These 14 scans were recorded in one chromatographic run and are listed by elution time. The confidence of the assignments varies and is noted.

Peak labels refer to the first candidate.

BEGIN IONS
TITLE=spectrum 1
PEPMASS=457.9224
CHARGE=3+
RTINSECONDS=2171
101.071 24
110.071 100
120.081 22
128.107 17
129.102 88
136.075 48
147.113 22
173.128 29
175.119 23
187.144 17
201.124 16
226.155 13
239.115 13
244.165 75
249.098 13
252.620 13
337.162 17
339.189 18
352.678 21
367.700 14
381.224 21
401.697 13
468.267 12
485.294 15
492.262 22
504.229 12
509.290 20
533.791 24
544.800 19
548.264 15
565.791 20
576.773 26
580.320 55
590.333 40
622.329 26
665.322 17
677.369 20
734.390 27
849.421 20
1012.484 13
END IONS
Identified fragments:
mz,ion
175.119,y1
485.294,y4
565.791,y9^2
622.329,y10^2
468.267,y4-NH3
533.791,y9-CH4SO^2
590.333,y10-CH4SO^2
101.071,imm(Q)
Leading candidate: KLM(ox)EQQLPGRR
Conf.: very likely
Also possible: -
Mods: oxidation on M3 | Observed mass: 1370.745 Da
Probably co-isolated: VTHAGHTIYDGPAQHPK (4+), giving y1 147.113, b2 201.124, y2 244.165, y3 381.224, y5 580.320, y6 677.369, y7 734.390, y8 849.421, y9 1012.484

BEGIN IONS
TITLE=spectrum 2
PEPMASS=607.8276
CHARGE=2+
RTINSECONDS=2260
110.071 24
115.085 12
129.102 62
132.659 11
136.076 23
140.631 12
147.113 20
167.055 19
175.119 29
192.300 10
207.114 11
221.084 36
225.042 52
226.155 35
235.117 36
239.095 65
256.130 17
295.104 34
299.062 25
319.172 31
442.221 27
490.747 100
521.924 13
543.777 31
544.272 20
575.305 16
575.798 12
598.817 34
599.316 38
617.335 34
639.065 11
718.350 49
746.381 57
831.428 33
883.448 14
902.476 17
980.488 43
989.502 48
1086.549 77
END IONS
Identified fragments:
mz,ion
175.119,y1
319.172,y3
718.350,y7
831.428,y8
902.476,y9
989.502,y10
1086.549,y11
543.777,y11^2
226.155,b2
598.817,precursor-H2O^2
599.316,precursor-NH3^2
256.130,internal PSA
Leading candidate: KPSALGQVDSGR
Conf.: near certain
Also possible: -
Mods: none | Observed mass: 1213.641 Da

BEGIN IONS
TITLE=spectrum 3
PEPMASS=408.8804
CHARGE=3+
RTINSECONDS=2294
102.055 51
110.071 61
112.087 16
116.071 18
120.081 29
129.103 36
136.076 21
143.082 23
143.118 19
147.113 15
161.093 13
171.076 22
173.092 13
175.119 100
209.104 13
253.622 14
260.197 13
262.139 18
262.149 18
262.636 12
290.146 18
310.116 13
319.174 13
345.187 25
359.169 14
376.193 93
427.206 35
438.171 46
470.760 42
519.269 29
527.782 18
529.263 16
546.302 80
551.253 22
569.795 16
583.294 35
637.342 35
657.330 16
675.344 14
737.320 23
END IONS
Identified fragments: none made
Leading candidate: none found
Observed mass: 1223.619 Da

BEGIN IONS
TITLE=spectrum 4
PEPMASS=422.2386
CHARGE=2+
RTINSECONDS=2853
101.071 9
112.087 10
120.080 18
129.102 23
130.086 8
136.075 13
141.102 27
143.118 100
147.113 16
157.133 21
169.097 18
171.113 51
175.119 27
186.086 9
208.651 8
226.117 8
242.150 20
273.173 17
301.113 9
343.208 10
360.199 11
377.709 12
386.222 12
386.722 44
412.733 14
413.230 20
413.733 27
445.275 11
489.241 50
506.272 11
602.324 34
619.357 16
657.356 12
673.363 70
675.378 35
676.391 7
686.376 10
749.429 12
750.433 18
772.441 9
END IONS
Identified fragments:
mz,ion
175.119,y1
360.199,y3
489.241,y4
602.324,y5
673.363,y6
171.113,b2
242.150,b3
143.118,a2
413.230,precursor-H2O^2
186.086,internal NA
112.087,imm(R-NH3)
Leading candidate: GLAIENAR
Conf.: very likely
Also possible: -
Mods: none | Observed mass: 842.463 Da

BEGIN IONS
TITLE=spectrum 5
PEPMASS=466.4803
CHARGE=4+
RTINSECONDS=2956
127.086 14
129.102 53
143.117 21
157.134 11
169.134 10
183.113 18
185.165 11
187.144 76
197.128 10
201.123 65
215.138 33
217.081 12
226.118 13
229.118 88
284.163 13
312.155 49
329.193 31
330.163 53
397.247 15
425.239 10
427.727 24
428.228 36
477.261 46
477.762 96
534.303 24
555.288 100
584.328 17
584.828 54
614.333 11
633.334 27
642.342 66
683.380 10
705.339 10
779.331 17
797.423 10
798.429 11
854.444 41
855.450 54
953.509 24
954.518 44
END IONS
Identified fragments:
mz,ion
329.193,y3
Leading candidate: WGGDPHKPVEYGPNGPR
Conf.: long shot
Also possible: -
Observed mass: 1861.892 Da
Probably co-isolated: IDTIVGNKPEGPR (3+), giving b2 229.118, b3 330.163, y5 555.288, y6 683.380, y7 797.423, y8 854.444

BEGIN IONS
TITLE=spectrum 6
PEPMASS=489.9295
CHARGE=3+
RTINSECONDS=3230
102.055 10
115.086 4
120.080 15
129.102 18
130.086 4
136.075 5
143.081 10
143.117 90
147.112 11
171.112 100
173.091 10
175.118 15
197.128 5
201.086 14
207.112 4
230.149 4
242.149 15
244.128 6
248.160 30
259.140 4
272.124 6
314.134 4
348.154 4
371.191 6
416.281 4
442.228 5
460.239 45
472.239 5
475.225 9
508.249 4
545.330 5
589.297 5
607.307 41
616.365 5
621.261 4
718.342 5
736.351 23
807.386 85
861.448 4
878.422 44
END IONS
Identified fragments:
mz,ion
147.112,y1
416.281,y4
545.330,y5
616.365,y6
272.124,b3
508.249,b5
130.086,y1-NH3
129.102,a2
244.128,a3
102.055,imm(E)
Leading candidate: VGDHVVSGTAEGIVK
Conf.: very likely
Also possible: -
Mods: none | Observed mass: 1466.767 Da
Probably co-isolated: VAAEFPDTK (2+), giving b2 171.112, b3 242.149, y2 248.160, b4 371.191, y4 460.239, y5 607.307, y6 736.351, y7 807.386, y8 878.422

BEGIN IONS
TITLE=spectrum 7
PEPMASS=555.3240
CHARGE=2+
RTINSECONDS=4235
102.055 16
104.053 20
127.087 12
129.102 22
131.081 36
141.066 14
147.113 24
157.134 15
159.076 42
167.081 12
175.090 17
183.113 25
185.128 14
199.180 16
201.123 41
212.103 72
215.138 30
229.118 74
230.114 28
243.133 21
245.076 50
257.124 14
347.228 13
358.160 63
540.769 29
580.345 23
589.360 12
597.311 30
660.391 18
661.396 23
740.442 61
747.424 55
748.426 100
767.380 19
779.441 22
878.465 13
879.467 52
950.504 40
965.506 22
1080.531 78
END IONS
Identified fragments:
mz,ion
740.442,y7
257.124,b3
580.345,b6
Leading candidate: AGQLIPINGAR
Conf.: toss-up
Also possible: -
Observed mass: 1108.633 Da
Probably co-isolated: ASAMSAIESIK (2+), giving y1 147.113, b2 159.076, b3 230.114, y3 347.228, y6 660.391, y7 747.424, y8 878.465

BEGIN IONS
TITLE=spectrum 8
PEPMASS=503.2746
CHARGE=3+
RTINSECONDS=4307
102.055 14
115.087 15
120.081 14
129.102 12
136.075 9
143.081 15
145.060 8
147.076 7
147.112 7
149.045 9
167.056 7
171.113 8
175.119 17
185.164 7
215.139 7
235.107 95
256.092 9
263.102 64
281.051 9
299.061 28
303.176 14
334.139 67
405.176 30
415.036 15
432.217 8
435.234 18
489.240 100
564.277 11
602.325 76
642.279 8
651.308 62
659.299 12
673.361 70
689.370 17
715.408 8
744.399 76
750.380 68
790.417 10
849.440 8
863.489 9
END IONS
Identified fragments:
mz,ion
175.119,y1
715.408,y6
147.076,a2
136.075,imm(Y)
Leading candidate: SSASLAYLSPIKDR
Conf.: toss-up
Also possible: TLTTRYGIDVVNR (long shot)
Different peptides fit this precursor.
Observed mass: 1506.802 Da
Probably co-isolated: DFAALGEAGR (2+), giving b2 263.102, y3 303.176, b3 334.139, b4 405.176, y4 432.217, y5 489.240, y6 602.325, y7 673.361, y8 744.399

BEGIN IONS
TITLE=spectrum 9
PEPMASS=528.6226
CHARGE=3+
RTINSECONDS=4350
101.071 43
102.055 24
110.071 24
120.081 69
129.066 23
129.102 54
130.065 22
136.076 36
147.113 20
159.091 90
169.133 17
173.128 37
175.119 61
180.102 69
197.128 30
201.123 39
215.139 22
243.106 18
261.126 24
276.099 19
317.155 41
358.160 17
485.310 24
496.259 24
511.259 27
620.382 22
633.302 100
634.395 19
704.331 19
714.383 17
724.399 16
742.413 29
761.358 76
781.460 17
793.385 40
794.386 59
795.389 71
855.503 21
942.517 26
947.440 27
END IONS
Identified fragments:
mz,ion
175.119,y1
633.302,y5
317.155,y5^2
761.358,y7
947.440,y8
120.081,b2-H2O^2
620.382,b6-NH3
101.071,a1
102.055,imm(E)
159.091,imm(W)
Leading candidate: QKAPLVWGAPMTER
Conf.: likely
Also possible: -
Observed mass: 1582.846 Da

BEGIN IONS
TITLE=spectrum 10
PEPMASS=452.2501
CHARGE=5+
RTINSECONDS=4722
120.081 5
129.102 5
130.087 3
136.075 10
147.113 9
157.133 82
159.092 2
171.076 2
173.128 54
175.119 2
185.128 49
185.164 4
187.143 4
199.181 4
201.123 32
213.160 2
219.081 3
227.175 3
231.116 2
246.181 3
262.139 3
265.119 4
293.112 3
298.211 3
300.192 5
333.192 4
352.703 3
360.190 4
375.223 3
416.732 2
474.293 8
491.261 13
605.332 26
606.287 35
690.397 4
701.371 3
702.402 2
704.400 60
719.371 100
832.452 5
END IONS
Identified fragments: none made
Leading candidate: not identified
Observed mass: 2256.214 Da
Several fragments fit a peptide of similar m/z: ALLDGTWK (2+), giving y1 147.113, b2 185.128, b3 298.211, y2 333.192, y4 491.261, y5 606.287, y6 719.371, y7 832.452

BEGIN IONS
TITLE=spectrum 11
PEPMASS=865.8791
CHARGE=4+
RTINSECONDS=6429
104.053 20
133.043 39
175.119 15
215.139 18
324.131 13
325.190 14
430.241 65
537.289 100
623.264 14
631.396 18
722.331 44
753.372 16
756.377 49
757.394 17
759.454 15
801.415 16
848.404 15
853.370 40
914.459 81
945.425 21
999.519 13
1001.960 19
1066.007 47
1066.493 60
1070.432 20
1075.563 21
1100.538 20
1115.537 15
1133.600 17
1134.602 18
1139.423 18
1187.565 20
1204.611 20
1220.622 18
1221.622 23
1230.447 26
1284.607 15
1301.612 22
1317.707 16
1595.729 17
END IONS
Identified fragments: none made
Leading candidate: unassigned
Observed mass: 3459.487 Da
Several fragments fit a peptide of similar m/z: DAHPMAVMC(cam)GC(cam)VGALSAFYHDSTDITDPHQR (4+), giving y1 175.119, b3 324.131, y4 537.289, b6 623.264, b7 722.331, b8 853.370, b11 1230.447

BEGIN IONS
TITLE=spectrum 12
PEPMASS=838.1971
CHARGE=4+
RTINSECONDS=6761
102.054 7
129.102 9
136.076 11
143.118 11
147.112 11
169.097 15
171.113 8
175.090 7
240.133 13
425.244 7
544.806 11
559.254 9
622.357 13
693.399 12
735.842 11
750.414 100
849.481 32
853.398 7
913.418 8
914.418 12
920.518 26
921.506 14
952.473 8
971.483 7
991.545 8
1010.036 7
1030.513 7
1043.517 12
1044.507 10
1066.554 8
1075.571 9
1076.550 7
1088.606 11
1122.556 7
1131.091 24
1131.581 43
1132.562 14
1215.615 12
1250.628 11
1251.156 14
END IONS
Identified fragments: none made
Leading candidate: no peptide assigned
Observed mass: 3348.759 Da
Several fragments fit a peptide of similar m/z: AMENLLQKDPSINVIHTINEPAAVGAYQALK (4+), giving y1 147.112, b5 559.254, y5 622.357, y7 750.414, y8 849.481, y9 920.518, b9 1043.517, y11 1088.606

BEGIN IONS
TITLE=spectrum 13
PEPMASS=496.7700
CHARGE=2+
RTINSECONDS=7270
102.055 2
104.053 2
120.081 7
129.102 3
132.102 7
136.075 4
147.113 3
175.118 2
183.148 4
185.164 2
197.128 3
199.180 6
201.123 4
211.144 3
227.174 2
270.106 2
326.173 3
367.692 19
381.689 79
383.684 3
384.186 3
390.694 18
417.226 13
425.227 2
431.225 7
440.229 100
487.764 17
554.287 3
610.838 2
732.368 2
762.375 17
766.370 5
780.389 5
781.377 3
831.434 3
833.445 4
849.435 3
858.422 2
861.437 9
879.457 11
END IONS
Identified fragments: none made
Leading candidate: none found
Observed mass: 991.525 Da

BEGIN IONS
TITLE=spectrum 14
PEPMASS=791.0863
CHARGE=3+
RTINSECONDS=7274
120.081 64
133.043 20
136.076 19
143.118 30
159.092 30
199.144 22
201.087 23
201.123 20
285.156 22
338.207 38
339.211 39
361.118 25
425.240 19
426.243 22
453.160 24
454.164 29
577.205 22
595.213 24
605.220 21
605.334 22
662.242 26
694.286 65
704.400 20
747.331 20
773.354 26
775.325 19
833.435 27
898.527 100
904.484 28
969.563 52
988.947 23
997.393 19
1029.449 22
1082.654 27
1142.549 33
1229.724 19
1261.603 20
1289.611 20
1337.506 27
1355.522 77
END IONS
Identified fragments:
mz,ion
898.527,y8
969.563,y9
1082.654,y10
1229.724,y11
1029.449,b9
1142.549,b10
1289.611,b11
201.123,y2-NH3
833.435,b15-H2O^2
120.081,imm(F)
Leading candidate: LNREGQDESIFLAPLEEVLAK
Conf.: very likely
Also possible: -
Mods: none | Observed mass: 2370.237 Da

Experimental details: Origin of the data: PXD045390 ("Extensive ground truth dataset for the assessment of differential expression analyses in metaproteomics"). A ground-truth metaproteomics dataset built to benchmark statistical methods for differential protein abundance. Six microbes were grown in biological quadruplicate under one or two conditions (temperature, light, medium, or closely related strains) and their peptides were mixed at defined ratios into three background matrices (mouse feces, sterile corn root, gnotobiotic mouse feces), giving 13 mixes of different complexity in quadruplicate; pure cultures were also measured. FASP (pure cultures, matrix 1) or S-Trap (matrices 2, 3) lysis and tryptic digestion, C18 desalting; peptides mixed at defined ratios; 1 µg on 75 cm C18 nanoLC, 140 min gradient, Orbitrap Exploris 480 DDA top15. For digestion, trypsin was used. The fragmentation method was HCD, and the measurements were made on Orbitrap Exploris 480.